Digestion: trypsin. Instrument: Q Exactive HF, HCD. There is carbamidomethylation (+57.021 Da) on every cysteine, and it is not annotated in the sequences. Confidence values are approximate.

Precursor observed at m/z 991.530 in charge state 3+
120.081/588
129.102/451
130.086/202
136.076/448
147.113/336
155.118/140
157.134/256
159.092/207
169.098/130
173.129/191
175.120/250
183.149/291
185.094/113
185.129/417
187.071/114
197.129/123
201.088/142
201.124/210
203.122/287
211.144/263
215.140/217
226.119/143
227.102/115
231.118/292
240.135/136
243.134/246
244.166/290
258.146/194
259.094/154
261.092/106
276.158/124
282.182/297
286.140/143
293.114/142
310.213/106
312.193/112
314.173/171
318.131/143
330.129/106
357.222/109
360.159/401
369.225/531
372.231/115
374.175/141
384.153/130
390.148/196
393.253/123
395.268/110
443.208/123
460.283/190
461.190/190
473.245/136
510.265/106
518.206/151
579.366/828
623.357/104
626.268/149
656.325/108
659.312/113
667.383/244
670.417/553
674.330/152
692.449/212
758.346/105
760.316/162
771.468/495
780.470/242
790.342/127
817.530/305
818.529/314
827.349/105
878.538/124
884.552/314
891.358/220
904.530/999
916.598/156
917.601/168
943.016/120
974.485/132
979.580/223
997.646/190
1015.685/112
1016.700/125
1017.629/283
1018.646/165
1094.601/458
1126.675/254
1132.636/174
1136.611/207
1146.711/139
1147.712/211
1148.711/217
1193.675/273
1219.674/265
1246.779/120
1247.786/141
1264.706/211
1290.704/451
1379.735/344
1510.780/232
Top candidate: KDNPLVIGLGDGENFIASDIPAIIAYTR
Estimated probability: 90%
Calculated monoisotopic mass: 2971.5655 Da
Intensity explained: 23%
Bond coverage: 10 of 27
Measured neutral mass: 2971.568 Da
Fragment ions: 120.081 is immonium F; 136.076 is immonium Y; 175.120 is y1; 226.119 is b2-H2O; 227.102 is b2-NH3; 282.182 is int. IPA; 286.140 is int. LGD; 310.213 is int. PLV; 395.268 is int. IPAI; 510.265 is y4; 623.357 is y5; 667.383 is b6; 780.470 is b7; 904.530 is y8; 974.485 is y18-H2O^2; 1017.629 is y9; 1132.636 is y10; 1219.674 is y11; 1290.704 is y12
Further peaks fit a co-eluting peptide: VMELMDAVDTWIPLPPR, charge 2, m/z 992.01; its peaks: 231.118 is b2; 360.159 is b3; 369.225 is y3; 473.245 is b4; 579.366 is y5; 692.449 is y6; 979.580 is y8; 1094.601 is y9; 1193.675 is y10; 1264.706 is y11; 1379.735 is y12; 1510.780 is y13